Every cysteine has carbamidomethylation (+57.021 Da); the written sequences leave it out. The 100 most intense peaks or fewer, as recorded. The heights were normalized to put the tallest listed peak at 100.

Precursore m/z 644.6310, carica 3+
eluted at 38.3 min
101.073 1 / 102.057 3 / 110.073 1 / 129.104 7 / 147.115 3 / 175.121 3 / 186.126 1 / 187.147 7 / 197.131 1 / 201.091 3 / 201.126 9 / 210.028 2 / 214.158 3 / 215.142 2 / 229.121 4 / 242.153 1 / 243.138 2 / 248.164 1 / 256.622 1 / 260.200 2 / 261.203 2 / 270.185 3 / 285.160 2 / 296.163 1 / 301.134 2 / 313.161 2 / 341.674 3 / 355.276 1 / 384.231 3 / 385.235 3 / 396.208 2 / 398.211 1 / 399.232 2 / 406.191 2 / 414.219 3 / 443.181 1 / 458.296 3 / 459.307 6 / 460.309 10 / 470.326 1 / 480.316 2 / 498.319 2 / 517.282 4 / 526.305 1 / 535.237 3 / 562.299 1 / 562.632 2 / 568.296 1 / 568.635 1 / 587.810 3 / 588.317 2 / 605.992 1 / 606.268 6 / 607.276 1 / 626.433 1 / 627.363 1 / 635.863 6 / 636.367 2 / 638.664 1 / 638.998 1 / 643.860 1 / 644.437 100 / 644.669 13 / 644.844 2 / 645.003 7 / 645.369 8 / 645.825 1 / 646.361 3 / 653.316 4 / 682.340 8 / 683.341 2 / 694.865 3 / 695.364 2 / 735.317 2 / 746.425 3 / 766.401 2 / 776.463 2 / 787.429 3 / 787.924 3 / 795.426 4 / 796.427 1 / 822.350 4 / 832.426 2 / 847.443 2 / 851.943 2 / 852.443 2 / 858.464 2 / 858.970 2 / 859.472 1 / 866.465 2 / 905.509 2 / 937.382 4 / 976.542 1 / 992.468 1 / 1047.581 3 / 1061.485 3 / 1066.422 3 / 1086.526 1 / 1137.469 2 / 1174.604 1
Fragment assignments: 175.121: y1 | 406.191: y3 | 535.237: y4 | 606.268: y5 | 735.317: y6 | 822.350: y7 | 937.382: y8 | 1066.422: y9 | 1137.469: y10 | 301.134: b2 | 414.219: b3 | 313.161: b5^2+ | 682.340: b6 | 341.674: b6^2+ | 795.426: b7 | 398.211: b7^2+ | 866.465: b8 | 396.208: b3-H2O | 285.160: int(NGL) | 102.057: Imm-E | 110.073: Imm-H | 607.276: y5 M+1 | 683.341: b6 M+1 | 796.427: b7 M+1
Match: HYLPNGLAEDSEAECAR
How sure: confident, 99%
Close rivals: n/a
Modified residues: only the fixed ones | Theoretical neutral mass: 1930.8479 Da | Precursor mass error: +12.0 ppm | Share of listed intensity explained: 18% | Cleavages seen: 13 of 16 | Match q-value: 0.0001 | Species: Brochothrix thermosphacta | Observed mass: 1930.871 Da
Probably co-isolated: QIAAETQVSITK (2+), giving 147.115: y1 | 242.153: b2 | 248.164: y2 | 384.231: b4 | 776.463: y7 | 905.509: y8 | 976.542: y9 | 1047.581: y10

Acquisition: Sample conditions: material: bacterial cells; medium: meat simulation medium; time: exponential growth phase. Protein digestion was performed with trypsin. For these measurements the instrument was Q Exactive HF-X and fragmentation was done by HCD.